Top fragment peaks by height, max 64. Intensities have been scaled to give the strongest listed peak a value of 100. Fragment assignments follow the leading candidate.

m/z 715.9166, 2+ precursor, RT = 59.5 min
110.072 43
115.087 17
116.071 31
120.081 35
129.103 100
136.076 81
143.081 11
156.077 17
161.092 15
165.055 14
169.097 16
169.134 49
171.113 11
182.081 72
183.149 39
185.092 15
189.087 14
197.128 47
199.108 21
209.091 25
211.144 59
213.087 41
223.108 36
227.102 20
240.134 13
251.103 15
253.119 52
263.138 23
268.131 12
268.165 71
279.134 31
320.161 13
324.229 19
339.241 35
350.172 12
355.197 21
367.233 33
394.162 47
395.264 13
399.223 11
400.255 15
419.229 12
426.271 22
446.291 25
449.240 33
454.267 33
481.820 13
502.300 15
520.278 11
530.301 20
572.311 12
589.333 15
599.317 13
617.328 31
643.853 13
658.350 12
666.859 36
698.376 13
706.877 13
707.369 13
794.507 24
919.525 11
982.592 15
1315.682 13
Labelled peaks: 136.076: imm Y, 161.092: a2, 182.081: y1, 189.087: b2, 253.119: y2, 268.131: b3-H2O, 399.223: b4, 449.240: y4, 520.278: y5, 919.525: y9, 982.592: b10
Best hit: STPLLAKTVAPVAY
Confidence: 0.99
Explained intensity: 19%
Bond coverage: 7 of 13
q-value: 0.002

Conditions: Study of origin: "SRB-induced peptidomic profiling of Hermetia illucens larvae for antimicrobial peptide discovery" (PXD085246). The sample material stems from Hermetia illucens. Digestion: none; peptides measured without protease treatment. Instrument: Q Exactive HF-X (fragmentation by HCD).